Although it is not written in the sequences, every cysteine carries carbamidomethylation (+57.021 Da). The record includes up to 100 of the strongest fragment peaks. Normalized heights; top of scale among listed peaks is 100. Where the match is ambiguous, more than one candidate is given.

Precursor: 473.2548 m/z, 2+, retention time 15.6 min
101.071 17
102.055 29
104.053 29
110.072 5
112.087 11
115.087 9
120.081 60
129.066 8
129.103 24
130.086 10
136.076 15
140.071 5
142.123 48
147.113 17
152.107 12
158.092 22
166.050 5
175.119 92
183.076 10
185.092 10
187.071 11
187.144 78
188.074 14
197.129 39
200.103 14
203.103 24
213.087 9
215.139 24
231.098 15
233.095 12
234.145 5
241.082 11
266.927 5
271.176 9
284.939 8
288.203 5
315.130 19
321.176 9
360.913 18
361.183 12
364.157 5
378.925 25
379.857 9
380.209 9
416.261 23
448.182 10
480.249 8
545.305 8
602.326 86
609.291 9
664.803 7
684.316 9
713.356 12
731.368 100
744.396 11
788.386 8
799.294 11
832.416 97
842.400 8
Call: ITEGEQLR
Probability: 99%
Alternative assignments: nothing close
Modifications: none; Formula: C39H68N12O15; Mass error: +2.5 ppm; Explained intensity: 59%; Bonds covered: 7 of 7; Neutral mass: 944.495 Da
Fragment assignments: {"731.37": "y6", "832.42": "y7", "175.12": "y1", "602.33": "y5", "187.14": "a2", "197.13": "b2-18", "102.06": "Imm-E", "203.10": "TE-28 internal", "215.14": "b2", "416.26": "y3", "158.09": "y1-17", "315.13": "GEQ internal", "101.07": "Imm-Q", "231.10": "TE internal", "713.36": "y6-18", "112.09": "Imm-R-17", "187.07": "EG internal", "213.09": "TE-18 internal", "271.18": "y2-17", "545.31": "y4", "288.20": "y2"}

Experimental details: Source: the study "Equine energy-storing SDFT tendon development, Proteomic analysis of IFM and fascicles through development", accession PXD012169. Sample from Equus caballus. Sample conditions: material: superficial digital flexor tendon interfascicular matrix; time: foetus (6-9 months gestation). Protease: trypsin. The experiment used Q Exactive as its mass spectrometer.